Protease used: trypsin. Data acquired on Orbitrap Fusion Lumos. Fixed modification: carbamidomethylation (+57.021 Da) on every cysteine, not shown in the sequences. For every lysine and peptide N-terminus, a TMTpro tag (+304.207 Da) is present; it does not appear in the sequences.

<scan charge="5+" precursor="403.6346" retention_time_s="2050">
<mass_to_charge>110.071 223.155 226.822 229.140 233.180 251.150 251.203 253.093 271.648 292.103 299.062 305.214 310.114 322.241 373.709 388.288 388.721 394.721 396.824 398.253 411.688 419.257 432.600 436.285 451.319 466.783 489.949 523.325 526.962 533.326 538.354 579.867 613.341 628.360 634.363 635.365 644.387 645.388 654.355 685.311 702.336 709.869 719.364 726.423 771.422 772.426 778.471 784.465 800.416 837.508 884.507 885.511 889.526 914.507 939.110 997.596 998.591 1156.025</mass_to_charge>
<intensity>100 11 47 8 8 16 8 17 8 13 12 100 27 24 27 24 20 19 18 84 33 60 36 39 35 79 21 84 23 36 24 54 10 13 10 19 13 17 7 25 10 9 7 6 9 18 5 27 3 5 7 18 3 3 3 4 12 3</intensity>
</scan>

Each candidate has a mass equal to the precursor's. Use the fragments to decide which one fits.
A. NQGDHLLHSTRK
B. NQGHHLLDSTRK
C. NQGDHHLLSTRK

Select A (NQGDHLLHSTRK).

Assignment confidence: confident, 99%
Peak assignments: 110.071 is immonium H, 305.214 is tag ion, 523.325 is y6++, 398.253 is y4++, 466.783 is y5++, 419.257 is b1+, 579.867 is y7++, 432.600 is y8+++, 451.319 is y1+, 310.114 is int(GDH), 489.949 is y10+++, 253.093 is int(DH), 251.150 is int(HL), 223.155 is int(HL-CO), 702.336 is b4-NH3+, 719.364 is b4+, 778.471 is y4-NH3+